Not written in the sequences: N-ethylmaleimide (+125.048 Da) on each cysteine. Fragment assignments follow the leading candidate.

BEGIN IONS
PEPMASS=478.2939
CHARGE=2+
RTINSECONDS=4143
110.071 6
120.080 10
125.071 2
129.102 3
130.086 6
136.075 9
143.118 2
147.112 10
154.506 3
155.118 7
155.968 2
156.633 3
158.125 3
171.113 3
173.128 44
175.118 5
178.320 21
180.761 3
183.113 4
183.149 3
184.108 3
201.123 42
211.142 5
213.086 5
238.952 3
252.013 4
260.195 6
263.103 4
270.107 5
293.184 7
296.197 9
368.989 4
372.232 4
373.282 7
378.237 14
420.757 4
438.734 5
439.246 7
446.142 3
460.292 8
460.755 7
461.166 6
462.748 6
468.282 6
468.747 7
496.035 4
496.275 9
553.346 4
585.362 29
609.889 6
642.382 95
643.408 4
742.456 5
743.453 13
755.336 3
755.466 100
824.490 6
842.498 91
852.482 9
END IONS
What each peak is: 147.112 = y1+, 260.195 = y2+, 373.282 = y3+, 585.362 = y5+, 293.184 = y5++, 642.382 = y6+, 755.466 = y7+, 378.237 = y7++, 842.498 = y8+, 201.123 = b2+, 468.282 = b5+, 129.102 = y1-H2O+, 130.086 = y1-NH3+, 824.490 = y8-H2O+, 183.113 = b2-H2O+, 296.197 = b3-H2O+, 173.128 = a2+, 143.118 = int. LG-CO, 171.113 = int. LG, 213.086 = int. PD, 270.107 = int. GPD
Peptide candidates:
1. LSLGPDLLK - 99%
Chemical formula: C44H78N10O13
Mass error: -1.8 ppm
Bond coverage: 8 of 8
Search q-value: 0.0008
Observed mass: 954.573 Da

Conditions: The study's record names Yarrowia lipolytica and Rhodotorula toruloides. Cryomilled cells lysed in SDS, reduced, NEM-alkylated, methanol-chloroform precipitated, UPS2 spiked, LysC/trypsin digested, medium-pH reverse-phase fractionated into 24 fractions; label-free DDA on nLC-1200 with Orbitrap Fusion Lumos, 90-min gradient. Digested with trypsin. The technique used to fragment the peptides was HCD.